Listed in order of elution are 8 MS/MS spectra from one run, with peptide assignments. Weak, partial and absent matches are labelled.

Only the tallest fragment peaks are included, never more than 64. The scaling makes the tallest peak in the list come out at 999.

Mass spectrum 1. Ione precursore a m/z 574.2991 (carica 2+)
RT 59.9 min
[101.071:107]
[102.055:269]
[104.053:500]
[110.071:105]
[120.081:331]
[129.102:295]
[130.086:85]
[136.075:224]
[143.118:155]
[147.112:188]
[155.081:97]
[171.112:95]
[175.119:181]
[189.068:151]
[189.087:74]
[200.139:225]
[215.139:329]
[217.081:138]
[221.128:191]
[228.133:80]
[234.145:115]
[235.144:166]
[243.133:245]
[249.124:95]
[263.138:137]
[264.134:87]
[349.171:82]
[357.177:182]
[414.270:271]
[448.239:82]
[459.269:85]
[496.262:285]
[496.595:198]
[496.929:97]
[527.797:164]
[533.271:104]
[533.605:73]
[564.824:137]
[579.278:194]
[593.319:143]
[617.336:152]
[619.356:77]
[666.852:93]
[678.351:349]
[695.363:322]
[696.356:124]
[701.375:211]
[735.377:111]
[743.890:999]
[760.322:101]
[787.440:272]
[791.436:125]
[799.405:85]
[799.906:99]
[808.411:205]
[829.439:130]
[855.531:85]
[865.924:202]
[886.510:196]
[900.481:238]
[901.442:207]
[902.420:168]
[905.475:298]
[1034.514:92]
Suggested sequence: LENIVMVDSK
Chance of being right: 90%
Intensity explained: 29%; Bond coverage: 9 of 9
Peak annotations:
[101.071:107] (?)
[102.055:269] (immonium E)
[104.053:500] (immonium M)
[110.071:105] (?)
[120.081:331] (?)
[129.102:295] (y_1-H2O)
[130.086:85] (y_1-NH3)
[136.075:224] (?)
[143.118:155] (?)
[147.112:188] (y_1)
[155.081:97] (?)
[171.112:95] (?)
[175.119:181] (?)
[189.068:151] (?)
[189.087:74] (?)
[200.139:225] (?)
[215.139:329] (a_2)
[217.081:138] (?)
[221.128:191] (?)
[228.133:80] (?)
[234.145:115] (y_2)
[235.144:166] (?)
[243.133:245] (b_2)
[249.124:95] (?)
[263.138:137] (?)
[264.134:87] (?)
[349.171:82] (y_3)
[357.177:182] (b_3)
[414.270:271] (?)
[448.239:82] (y_4)
[459.269:85] (?)
[496.262:285] (?)
[496.595:198] (?)
[496.929:97] (?)
[527.797:164] (?)
[533.271:104] (?)
[533.605:73] (?)
[564.824:137] (?)
[579.278:194] (y_5)
[593.319:143] (?)
[617.336:152] (?)
[619.356:77] (?)
[666.852:93] (?)
[678.351:349] (y_6)
[695.363:322] (?)
[696.356:124] (?)
[701.375:211] (?)
[735.377:111] (?)
[743.890:999] (?)
[760.322:101] (?)
[787.440:272] (?)
[791.436:125] (y_7)
[799.405:85] (?)
[799.906:99] (?)
[808.411:205] (?)
[829.439:130] (?)
[855.531:85] (?)
[865.924:202] (?)
[886.510:196] (?)
[900.481:238] (?)
[901.442:207] (?)
[902.420:168] (?)
[905.475:298] (y_8)
[1034.514:92] (y_9)

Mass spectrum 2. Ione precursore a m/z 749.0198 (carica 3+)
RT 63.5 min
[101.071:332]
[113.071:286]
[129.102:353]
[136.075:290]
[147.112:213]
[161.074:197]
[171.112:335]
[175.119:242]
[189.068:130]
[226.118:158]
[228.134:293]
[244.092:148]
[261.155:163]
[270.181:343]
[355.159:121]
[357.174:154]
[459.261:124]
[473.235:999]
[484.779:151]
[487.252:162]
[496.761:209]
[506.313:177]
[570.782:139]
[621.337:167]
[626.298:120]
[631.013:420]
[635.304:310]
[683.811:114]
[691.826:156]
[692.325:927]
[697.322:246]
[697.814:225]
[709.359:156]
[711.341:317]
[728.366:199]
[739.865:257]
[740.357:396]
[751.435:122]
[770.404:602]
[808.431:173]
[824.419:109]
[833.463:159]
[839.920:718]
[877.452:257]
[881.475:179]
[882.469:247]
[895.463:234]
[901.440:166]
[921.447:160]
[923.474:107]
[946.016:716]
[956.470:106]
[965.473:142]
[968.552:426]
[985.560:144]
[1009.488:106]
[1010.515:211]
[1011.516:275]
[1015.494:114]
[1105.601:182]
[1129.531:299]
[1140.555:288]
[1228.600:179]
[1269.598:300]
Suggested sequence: GMQSYPC(+57.02)TFSTPEKEEIIK
Chance of being right: 90%
Intensity explained: 15%; Bond coverage: 5 of 18
Peak annotations:
[101.071:332] (immonium Q)
[113.071:286] (?)
[129.102:353] (y_1-H2O)
[136.075:290] (immonium Y)
[147.112:213] (y_1)
[161.074:197] (a_2)
[171.112:335] (?)
[175.119:242] (?)
[189.068:130] (b_2)
[226.118:158] (?)
[228.134:293] (?)
[244.092:148] (?)
[261.155:163] (?)
[270.181:343] (?)
[355.159:121] (?)
[357.174:154] (?)
[459.261:124] (?)
[473.235:999] (?)
[484.779:151] (?)
[487.252:162] (?)
[496.761:209] (?)
[506.313:177] (?)
[570.782:139] (?)
[621.337:167] (?)
[626.298:120] (?)
[631.013:420] (?)
[635.304:310] (?)
[683.811:114] (?)
[691.826:156] (?)
[692.325:927] (?)
[697.322:246] (?)
[697.814:225] (?)
[709.359:156] (?)
[711.341:317] (?)
[728.366:199] (?)
[739.865:257] (?)
[740.357:396] (?)
[751.435:122] (?)
[770.404:602] (?)
[808.431:173] (?)
[824.419:109] (?)
[833.463:159] (?)
[839.920:718] (y_14²⁺)
[877.452:257] (?)
[881.475:179] (?)
[882.469:247] (?)
[895.463:234] (?)
[901.440:166] (?)
[921.447:160] (y_15²⁺)
[923.474:107] (?)
[946.016:716] (?)
[956.470:106] (?)
[965.473:142] (?)
[968.552:426] (?)
[985.560:144] (y_8)
[1009.488:106] (?)
[1010.515:211] (?)
[1011.516:275] (?)
[1015.494:114] (?)
[1105.601:182] (?)
[1129.531:299] (?)
[1140.555:288] (?)
[1228.600:179] (?)
[1269.598:300] (?)
Likely interfering peptide: VAVVNNMPSIPDNK, charge 2, m/z 749.39; its peaks: b_2 171.112, y_2 261.155, b_3 270.181, y_4 473.235, y_7 770.404, y_8 901.440, y_10 1129.531, y_11 1228.600

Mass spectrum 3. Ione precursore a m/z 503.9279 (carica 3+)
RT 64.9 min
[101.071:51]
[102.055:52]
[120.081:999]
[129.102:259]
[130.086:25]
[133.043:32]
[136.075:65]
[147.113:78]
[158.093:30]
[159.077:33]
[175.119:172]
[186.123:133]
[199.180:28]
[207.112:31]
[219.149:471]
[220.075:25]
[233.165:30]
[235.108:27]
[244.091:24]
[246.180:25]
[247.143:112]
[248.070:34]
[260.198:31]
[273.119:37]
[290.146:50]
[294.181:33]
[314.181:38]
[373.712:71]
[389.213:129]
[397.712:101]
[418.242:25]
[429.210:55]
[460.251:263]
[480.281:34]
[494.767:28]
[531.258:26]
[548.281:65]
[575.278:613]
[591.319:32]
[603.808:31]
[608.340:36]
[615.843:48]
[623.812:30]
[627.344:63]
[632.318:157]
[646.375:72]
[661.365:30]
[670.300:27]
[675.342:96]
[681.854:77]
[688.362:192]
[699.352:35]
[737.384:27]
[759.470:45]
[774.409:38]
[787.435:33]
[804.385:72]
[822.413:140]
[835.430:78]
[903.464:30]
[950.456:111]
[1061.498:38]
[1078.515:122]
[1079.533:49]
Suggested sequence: FVGKQDFLDAVDR
Chance of being right: 99%
Intensity explained: 70%; Bond coverage: 12 of 12
Peak annotations:
[101.071:51] (immonium Q)
[102.055:52] (?)
[120.081:999] (immonium F)
[129.102:259] (?)
[130.086:25] (?)
[133.043:32] (?)
[136.075:65] (?)
[147.113:78] (?)
[158.093:30] (y_1-NH3)
[159.077:33] (?)
[175.119:172] (y_1)
[186.123:133] (int(GK))
[199.180:28] (?)
[207.112:31] (?)
[219.149:471] (a_2)
[220.075:25] (?)
[233.165:30] (?)
[235.108:27] (?)
[244.091:24] (int(QD))
[246.180:25] (?)
[247.143:112] (b_2)
[248.070:34] (?)
[260.198:31] (?)
[273.119:37] (y_2-NH3)
[290.146:50] (y_2)
[294.181:33] (?)
[314.181:38] (int(GKQ))
[373.712:71] (?)
[389.213:129] (y_3)
[397.712:101] (?)
[418.242:25] (?)
[429.210:55] (int(GKQD))
[460.251:263] (y_4)
[480.281:34] (?)
[494.767:28] (?)
[531.258:26] (?)
[548.281:65] (?)
[575.278:613] (y_5)
[591.319:32] (?)
[603.808:31] (y_10²⁺)
[608.340:36] (?)
[615.843:48] (?)
[623.812:30] (y_11-NH3²⁺)
[627.344:63] (?)
[632.318:157] (y_11²⁺)
[646.375:72] (?)
[661.365:30] (?)
[670.300:27] (?)
[675.342:96] (b_6)
[681.854:77] (y_12²⁺)
[688.362:192] (y_6)
[699.352:35] (?)
[737.384:27] (?)
[759.470:45] (?)
[774.409:38] (?)
[787.435:33] (?)
[804.385:72] (?)
[822.413:140] (b_7)
[835.430:78] (y_7)
[903.464:30] (?)
[950.456:111] (y_8)
[1061.498:38] (y_9-NH3)
[1078.515:122] (y_9)
[1079.533:49] (?)
Likely interfering peptide: LLRDEFEQSFVK, charge 3, m/z 504.27; its peaks: y_1 147.113, y_2 246.180, y_4 480.281, y_5 608.340, b_5 627.344, y_6 737.384, b_6 774.409

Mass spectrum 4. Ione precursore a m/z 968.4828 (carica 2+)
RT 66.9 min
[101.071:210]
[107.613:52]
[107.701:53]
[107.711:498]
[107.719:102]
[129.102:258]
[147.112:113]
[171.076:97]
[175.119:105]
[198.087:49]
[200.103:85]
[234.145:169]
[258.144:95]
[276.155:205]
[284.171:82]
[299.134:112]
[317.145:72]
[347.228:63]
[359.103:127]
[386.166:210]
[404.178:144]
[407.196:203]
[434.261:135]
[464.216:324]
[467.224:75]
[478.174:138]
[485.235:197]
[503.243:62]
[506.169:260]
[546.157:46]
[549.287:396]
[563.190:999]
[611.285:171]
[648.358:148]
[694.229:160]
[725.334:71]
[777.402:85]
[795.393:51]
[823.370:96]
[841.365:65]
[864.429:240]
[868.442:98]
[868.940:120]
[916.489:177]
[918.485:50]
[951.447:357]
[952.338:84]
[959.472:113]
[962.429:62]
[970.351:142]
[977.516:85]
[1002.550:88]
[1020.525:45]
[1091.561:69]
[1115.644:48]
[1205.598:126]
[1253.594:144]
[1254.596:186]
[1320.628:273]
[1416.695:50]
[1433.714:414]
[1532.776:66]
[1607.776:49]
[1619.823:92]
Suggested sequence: STQSVLDNNLSEVNSISK at M+1
Chance of being right: 90%
Intensity explained: 20%; Bond coverage: 7 of 17
Peak annotations:
[101.071:210] (immonium Q)
[107.613:52] (?)
[107.701:53] (?)
[107.711:498] (?)
[107.719:102] (?)
[129.102:258] (y_1-H2O)
[147.112:113] (y_1)
[171.076:97] (b_2-H2O)
[175.119:105] (?)
[198.087:49] (?)
[200.103:85] (?)
[234.145:169] (y_2)
[258.144:95] (?)
[276.155:205] (?)
[284.171:82] (?)
[299.134:112] (b_3-H2O)
[317.145:72] (b_3)
[347.228:63] (y_3)
[359.103:127] (?)
[386.166:210] (b_4-H2O)
[404.178:144] (b_4)
[407.196:203] (?)
[434.261:135] (y_4)
[464.216:324] (?)
[467.224:75] (?)
[478.174:138] (?)
[485.235:197] (b_5-H2O)
[503.243:62] (b_5)
[506.169:260] (?)
[546.157:46] (?)
[549.287:396] (?)
[563.190:999] (?)
[611.285:171] (?)
[648.358:148] (?)
[694.229:160] (?)
[725.334:71] (?)
[777.402:85] (?)
[795.393:51] (?)
[823.370:96] (?)
[841.365:65] (?)
[864.429:240] (?)
[868.442:98] (?)
[868.940:120] (?)
[916.489:177] (?)
[918.485:50] (?)
[951.447:357] (?)
[952.338:84] (?)
[959.472:113] (precursor-NH3²⁺)
[962.429:62] (?)
[970.351:142] (?)
[977.516:85] (?)
[1002.550:88] (?)
[1020.525:45] (?)
[1091.561:69] (?)
[1115.644:48] (?)
[1205.598:126] (?)
[1253.594:144] (?)
[1254.596:186] (?)
[1320.628:273] (?)
[1416.695:50] (?)
[1433.714:414] (?)
[1532.776:66] (?)
[1607.776:49] (?)
[1619.823:92] (?)

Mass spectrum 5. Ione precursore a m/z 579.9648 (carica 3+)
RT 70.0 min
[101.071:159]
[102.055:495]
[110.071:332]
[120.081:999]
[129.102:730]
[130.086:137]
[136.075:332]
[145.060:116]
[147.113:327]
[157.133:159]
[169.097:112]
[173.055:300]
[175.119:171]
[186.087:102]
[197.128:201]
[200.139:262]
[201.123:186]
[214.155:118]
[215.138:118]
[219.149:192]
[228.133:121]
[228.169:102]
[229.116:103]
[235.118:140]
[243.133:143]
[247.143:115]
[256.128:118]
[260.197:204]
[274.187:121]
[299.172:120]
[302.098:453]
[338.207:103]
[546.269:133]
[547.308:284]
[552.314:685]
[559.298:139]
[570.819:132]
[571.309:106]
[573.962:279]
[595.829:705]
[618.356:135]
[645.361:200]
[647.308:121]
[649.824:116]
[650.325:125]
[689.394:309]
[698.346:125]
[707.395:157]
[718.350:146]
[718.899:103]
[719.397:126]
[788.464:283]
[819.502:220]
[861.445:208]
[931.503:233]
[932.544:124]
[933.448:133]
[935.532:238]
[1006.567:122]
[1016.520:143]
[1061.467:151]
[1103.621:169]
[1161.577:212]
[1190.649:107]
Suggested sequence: DGEFVSPAFVASKEVR
Chance of being right: 99%
Intensity explained: 45%; Bond coverage: 12 of 15
Peak annotations:
[101.071:159] (?)
[102.055:495] (immonium E)
[110.071:332] (?)
[120.081:999] (immonium F)
[129.102:730] (?)
[130.086:137] (?)
[136.075:332] (?)
[145.060:116] (a_2)
[147.113:327] (?)
[157.133:159] (?)
[169.097:112] (?)
[173.055:300] (b_2)
[175.119:171] (y_1)
[186.087:102] (?)
[197.128:201] (?)
[200.139:262] (?)
[201.123:186] (?)
[214.155:118] (?)
[215.138:118] (?)
[219.149:192] (?)
[228.133:121] (?)
[228.169:102] (?)
[229.116:103] (?)
[235.118:140] (?)
[243.133:143] (?)
[247.143:115] (?)
[256.128:118] (int(SPA))
[260.197:204] (?)
[274.187:121] (y_2)
[299.172:120] (?)
[302.098:453] (b_3)
[338.207:103] (?)
[546.269:133] (?)
[547.308:284] (?)
[552.314:685] (y_10²⁺)
[559.298:139] (?)
[570.819:132] (?)
[571.309:106] (?)
[573.962:279] (precursor-H2O³⁺)
[595.829:705] (y_11²⁺)
[618.356:135] (y_5)
[645.361:200] (y_12²⁺)
[647.308:121] (?)
[649.824:116] (?)
[650.325:125] (?)
[689.394:309] (y_6)
[698.346:125] (?)
[707.395:157] (?)
[718.350:146] (?)
[718.899:103] (y_13²⁺)
[719.397:126] (y_13²⁺ 13C)
[788.464:283] (y_7)
[819.502:220] (?)
[861.445:208] (?)
[931.503:233] (?)
[932.544:124] (?)
[933.448:133] (?)
[935.532:238] (y_8)
[1006.567:122] (y_9)
[1016.520:143] (?)
[1061.467:151] (?)
[1103.621:169] (y_10)
[1161.577:212] (?)
[1190.649:107] (y_11)

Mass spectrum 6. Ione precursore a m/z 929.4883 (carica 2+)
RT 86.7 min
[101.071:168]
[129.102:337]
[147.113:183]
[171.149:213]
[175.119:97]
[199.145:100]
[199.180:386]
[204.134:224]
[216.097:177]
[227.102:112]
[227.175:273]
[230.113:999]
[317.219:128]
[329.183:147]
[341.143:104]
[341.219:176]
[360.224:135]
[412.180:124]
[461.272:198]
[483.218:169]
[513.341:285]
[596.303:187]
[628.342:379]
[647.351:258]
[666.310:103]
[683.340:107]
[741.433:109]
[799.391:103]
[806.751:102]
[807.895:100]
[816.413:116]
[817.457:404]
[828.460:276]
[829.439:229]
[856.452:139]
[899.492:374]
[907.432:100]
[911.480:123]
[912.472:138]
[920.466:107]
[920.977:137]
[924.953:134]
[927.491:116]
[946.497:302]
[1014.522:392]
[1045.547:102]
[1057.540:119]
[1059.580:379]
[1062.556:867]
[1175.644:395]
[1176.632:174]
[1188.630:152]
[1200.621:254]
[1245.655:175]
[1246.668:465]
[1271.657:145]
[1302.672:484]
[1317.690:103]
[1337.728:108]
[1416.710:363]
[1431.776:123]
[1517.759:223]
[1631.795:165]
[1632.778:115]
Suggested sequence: IINTNGGELEGLWTGGVK
Chance of being right: 99%
Intensity explained: 40%; Bond coverage: 13 of 17
Peak annotations:
[101.071:168] (?)
[129.102:337] (y_1-H2O)
[147.113:183] (y_1)
[171.149:213] (?)
[175.119:97] (?)
[199.145:100] (?)
[199.180:386] (a_2)
[204.134:224] (?)
[216.097:177] (int(TGG))
[227.102:112] (?)
[227.175:273] (b_2)
[230.113:999] (?)
[317.219:128] (?)
[329.183:147] (int(INT))
[341.143:104] (?)
[341.219:176] (b_3)
[360.224:135] (y_4)
[412.180:124] (?)
[461.272:198] (y_5)
[483.218:169] (?)
[513.341:285] (?)
[596.303:187] (b_6-NH3)
[628.342:379] (?)
[647.351:258] (y_6)
[666.310:103] (?)
[683.340:107] (?)
[741.433:109] (?)
[799.391:103] (b_8)
[806.751:102] (?)
[807.895:100] (y_16-NH3²⁺)
[816.413:116] (y_16²⁺)
[817.457:404] (y_8)
[828.460:276] (?)
[829.439:229] (?)
[856.452:139] (?)
[899.492:374] (?)
[907.432:100] (?)
[911.480:123] (?)
[912.472:138] (b_9)
[920.466:107] (?)
[920.977:137] (precursor-NH3²⁺)
[924.953:134] (?)
[927.491:116] (?)
[946.497:302] (y_9)
[1014.522:392] (?)
[1045.547:102] (?)
[1057.540:119] (?)
[1059.580:379] (y_10)
[1062.556:867] (?)
[1175.644:395] (?)
[1176.632:174] (?)
[1188.630:152] (y_11)
[1200.621:254] (?)
[1245.655:175] (y_12)
[1246.668:465] (?)
[1271.657:145] (?)
[1302.672:484] (y_13)
[1317.690:103] (?)
[1337.728:108] (?)
[1416.710:363] (y_14)
[1431.776:123] (?)
[1517.759:223] (y_15)
[1631.795:165] (y_16)
[1632.778:115] (?)

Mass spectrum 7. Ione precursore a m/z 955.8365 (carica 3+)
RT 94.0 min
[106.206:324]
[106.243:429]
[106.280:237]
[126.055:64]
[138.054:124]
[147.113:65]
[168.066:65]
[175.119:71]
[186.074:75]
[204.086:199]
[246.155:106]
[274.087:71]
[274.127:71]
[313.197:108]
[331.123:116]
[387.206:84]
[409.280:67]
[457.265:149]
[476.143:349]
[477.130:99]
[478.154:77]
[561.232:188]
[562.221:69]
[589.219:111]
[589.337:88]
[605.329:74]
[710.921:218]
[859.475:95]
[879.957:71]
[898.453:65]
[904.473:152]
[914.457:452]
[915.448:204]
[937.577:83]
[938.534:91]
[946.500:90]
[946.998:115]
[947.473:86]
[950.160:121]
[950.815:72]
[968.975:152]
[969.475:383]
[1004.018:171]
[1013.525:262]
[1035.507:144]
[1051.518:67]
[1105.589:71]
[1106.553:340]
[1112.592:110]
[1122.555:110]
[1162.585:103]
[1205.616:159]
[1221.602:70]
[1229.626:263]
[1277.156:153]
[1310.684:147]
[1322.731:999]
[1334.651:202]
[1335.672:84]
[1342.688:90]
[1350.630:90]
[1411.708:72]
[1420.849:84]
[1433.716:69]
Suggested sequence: GVRPPQNLVEQVASRPYDVLNSAEAR
Chance of being right: 60%
Also possible: something unlisted (40%)
Peak annotations:
[106.206:324] (?)
[106.243:429] (?)
[106.280:237] (?)
[126.055:64] (?)
[138.054:124] (?)
[147.113:65] (?)
[168.066:65] (?)
[175.119:71] (y_1)
[186.074:75] (?)
[204.086:199] (?)
[246.155:106] (y_2)
[274.087:71] (?)
[274.127:71] (?)
[313.197:108] (b_3)
[331.123:116] (?)
[387.206:84] (?)
[409.280:67] (?)
[457.265:149] (?)
[476.143:349] (?)
[477.130:99] (?)
[478.154:77] (?)
[561.232:188] (?)
[562.221:69] (?)
[589.219:111] (?)
[589.337:88] (?)
[605.329:74] (?)
[710.921:218] (?)
[859.475:95] (y_8)
[879.957:71] (?)
[898.453:65] (?)
[904.473:152] (?)
[914.457:452] (?)
[915.448:204] (?)
[937.577:83] (?)
[938.534:91] (?)
[946.500:90] (b_17²⁺)
[946.998:115] (b_17²⁺ 13C)
[947.473:86] (?)
[950.160:121] (precursor-NH3³⁺)
[950.815:72] (?)
[968.975:152] (?)
[969.475:383] (?)
[1004.018:171] (b_18²⁺)
[1013.525:262] (?)
[1035.507:144] (?)
[1051.518:67] (?)
[1105.589:71] (?)
[1106.553:340] (?)
[1112.592:110] (?)
[1122.555:110] (?)
[1162.585:103] (?)
[1205.616:159] (?)
[1221.602:70] (?)
[1229.626:263] (?)
[1277.156:153] (y_23²⁺)
[1310.684:147] (b_24²⁺)
[1322.731:999] (?)
[1334.651:202] (?)
[1335.672:84] (?)
[1342.688:90] (?)
[1350.630:90] (?)
[1411.708:72] (?)
[1420.849:84] (?)
[1433.716:69] (?)

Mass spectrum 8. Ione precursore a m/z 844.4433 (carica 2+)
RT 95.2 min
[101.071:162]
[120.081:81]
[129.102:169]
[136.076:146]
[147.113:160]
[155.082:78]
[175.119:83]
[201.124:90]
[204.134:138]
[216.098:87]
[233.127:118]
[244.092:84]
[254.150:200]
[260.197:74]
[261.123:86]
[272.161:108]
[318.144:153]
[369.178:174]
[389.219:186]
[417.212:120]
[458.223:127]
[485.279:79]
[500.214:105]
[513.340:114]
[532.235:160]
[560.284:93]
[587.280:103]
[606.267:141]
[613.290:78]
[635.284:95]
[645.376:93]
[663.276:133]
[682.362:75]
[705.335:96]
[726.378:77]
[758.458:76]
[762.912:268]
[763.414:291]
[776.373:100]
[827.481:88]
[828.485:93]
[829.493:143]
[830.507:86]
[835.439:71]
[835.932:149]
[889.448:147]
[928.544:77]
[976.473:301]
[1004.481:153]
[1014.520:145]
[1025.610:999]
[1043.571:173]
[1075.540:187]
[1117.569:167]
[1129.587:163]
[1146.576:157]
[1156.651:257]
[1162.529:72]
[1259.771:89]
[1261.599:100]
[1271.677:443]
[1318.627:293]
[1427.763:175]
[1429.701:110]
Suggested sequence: YPGVDMPVALTQIAGR
Chance of being right: 99%
Intensity explained: 50%; Bond coverage: 9 of 15
Peak annotations:
[101.071:162] (immonium Q)
[120.081:81] (?)
[129.102:169] (?)
[136.076:146] (immonium Y)
[147.113:160] (?)
[155.082:78] (?)
[175.119:83] (y_1)
[201.124:90] (?)
[204.134:138] (?)
[216.098:87] (?)
[233.127:118] (a_2)
[244.092:84] (?)
[254.150:200] (int(PGV))
[260.197:74] (?)
[261.123:86] (b_2)
[272.161:108] (?)
[318.144:153] (b_3)
[369.178:174] (int(PGVD))
[389.219:186] (a_4)
[417.212:120] (b_4)
[458.223:127] (?)
[485.279:79] (?)
[500.214:105] (int(PGVDM))
[513.340:114] (?)
[532.235:160] (b_5)
[560.284:93] (?)
[587.280:103] (?)
[606.267:141] (?)
[613.290:78] (?)
[635.284:95] (a_6)
[645.376:93] (?)
[663.276:133] (b_6)
[682.362:75] (?)
[705.335:96] (?)
[726.378:77] (?)
[758.458:76] (y_7)
[762.912:268] (y_15²⁺)
[763.414:291] (y_15²⁺ 13C)
[776.373:100] (?)
[827.481:88] (?)
[828.485:93] (?)
[829.493:143] (y_8)
[830.507:86] (?)
[835.439:71] (precursor-H2O²⁺)
[835.932:149] (precursor-NH3²⁺)
[889.448:147] (?)
[928.544:77] (?)
[976.473:301] (?)
[1004.481:153] (?)
[1014.520:145] (?)
[1025.610:999] (y_10)
[1043.571:173] (?)
[1075.540:187] (?)
[1117.569:167] (?)
[1129.587:163] (?)
[1146.576:157] (?)
[1156.651:257] (y_11)
[1162.529:72] (?)
[1259.771:89] (?)
[1261.599:100] (?)
[1271.677:443] (y_12)
[1318.627:293] (?)
[1427.763:175] (y_14)
[1429.701:110] (?)
Likely interfering peptide: IGTVGDAVSYIEEHAK, charge 2, m/z 844.93; its peaks: y_1 147.113, b_3 272.161, y_5 613.290, y_6 726.378, y_8 976.473, y_9 1075.540, y_10 1146.576, y_11 1261.599, y_12 1318.627

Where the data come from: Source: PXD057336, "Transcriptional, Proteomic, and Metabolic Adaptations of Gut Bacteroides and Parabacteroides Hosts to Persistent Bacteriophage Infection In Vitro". Enzyme used for proteolysis: trypsin. Spectra were acquired by HCD fragmentation; the instrument was Orbitrap Exploris 480.